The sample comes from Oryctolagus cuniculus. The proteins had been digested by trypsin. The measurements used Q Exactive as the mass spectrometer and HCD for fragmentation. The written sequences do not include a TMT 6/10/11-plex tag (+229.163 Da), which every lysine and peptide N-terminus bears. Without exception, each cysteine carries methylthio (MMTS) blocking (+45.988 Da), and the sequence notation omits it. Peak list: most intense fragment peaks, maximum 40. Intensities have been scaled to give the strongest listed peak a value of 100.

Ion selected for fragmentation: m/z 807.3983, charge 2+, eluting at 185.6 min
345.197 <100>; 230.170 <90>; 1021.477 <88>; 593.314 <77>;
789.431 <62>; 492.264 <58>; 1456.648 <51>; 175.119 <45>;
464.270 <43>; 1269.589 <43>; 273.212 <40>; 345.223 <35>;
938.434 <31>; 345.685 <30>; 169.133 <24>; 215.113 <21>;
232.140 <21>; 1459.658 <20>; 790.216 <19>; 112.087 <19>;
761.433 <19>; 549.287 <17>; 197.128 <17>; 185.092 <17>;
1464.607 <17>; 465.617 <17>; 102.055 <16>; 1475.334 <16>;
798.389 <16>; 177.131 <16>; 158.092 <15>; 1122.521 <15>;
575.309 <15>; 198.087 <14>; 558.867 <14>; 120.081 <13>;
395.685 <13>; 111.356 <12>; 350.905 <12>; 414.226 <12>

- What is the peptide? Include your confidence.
  DFTPVCTTELGR
Match confidence: confident, 99%
Alternatives: none close

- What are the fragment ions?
  175.12 y1
232.14 y2
345.22 y3
575.31 y5
1021.48 y9
1122.52 y10
345.20 b1
492.26 b2
593.31 b3
789.43 b5
938.43 b6
158.09 y1-NH3
215.11 y2-NH3
464.27 a2
761.43 a5
798.39 precursor-H2O^2+
169.13 PV-CO internal
197.13 PV internal
102.06 Imm-E
112.09 Imm-R-NH3
120.08 Imm-F
230.17 cleaved tag

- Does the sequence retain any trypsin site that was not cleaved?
  The peptide contains none.

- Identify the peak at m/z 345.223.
  m/z 345.223 is y3: the last 3 residues (LGR), charge 1+.